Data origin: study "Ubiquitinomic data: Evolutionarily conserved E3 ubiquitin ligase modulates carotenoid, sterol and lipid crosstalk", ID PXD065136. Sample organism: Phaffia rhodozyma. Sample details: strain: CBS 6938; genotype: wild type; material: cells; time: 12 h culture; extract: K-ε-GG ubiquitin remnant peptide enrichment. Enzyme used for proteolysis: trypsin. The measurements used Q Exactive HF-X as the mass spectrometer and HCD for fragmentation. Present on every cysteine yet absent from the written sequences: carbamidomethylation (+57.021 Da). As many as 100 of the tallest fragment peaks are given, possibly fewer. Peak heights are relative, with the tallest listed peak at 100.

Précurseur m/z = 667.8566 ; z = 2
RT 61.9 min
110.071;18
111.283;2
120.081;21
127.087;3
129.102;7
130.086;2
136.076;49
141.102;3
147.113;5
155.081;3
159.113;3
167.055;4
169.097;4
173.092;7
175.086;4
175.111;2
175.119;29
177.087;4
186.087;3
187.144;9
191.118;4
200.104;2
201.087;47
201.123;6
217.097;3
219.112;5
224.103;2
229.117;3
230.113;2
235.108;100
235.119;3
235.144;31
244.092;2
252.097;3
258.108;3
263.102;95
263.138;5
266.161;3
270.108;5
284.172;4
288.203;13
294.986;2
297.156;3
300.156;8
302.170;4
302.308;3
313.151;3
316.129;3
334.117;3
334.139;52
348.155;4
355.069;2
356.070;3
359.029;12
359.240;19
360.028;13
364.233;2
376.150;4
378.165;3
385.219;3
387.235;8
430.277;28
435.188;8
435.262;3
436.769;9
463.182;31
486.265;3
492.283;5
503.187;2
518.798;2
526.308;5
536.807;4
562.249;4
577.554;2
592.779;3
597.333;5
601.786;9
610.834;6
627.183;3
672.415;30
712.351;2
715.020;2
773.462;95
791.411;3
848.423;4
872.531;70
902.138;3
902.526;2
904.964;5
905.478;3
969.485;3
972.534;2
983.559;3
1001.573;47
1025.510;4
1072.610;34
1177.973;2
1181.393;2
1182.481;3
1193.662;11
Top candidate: DFAEVTK(gg)AAIR
Assignment confidence: high
Other possibilities: none found
Molecular formula: C58H95N17O19 | Mass error: -0.3 ppm | Share of listed intensity explained: 70% | Bond coverage: 9 of 10 | Protein match: Ammonium-dependent carbamoyl phosphate synthetase (A0A0F7SR08) | Protein positions: 1646-1656 | Measured neutral mass: 1333.699 Da
Marked peaks: 120.081: Imm-F | 173.092: int(AE-CO) | 175.119: y1 | 191.118: int(FA-CO) | 201.087: int(AE) | 201.123: int(VT) | 219.112: int(FA) | 229.117: int(EV) | 235.108: a2 | 263.102: b2 | 288.203: y2 | 300.156: int(AEV) | 316.129: b3-H2O | 334.139: b3 | 348.155: int(FAE) | 359.240: y3 | 385.219: int(K(gg)AA) | 387.235: y6(2+) | 430.277: y4 | 435.188: a4 | 436.769: y7(2+) | 463.182: b4 | 486.265: int(TK(gg)AA) | 492.283: y8-H2O(2+) | 536.807: y9(2+) | 562.249: b5 | 672.415: y5 | 773.462: y6 | 872.531: y7 | 983.559: y8-H2O | 1001.573: y8 | 1072.610: y9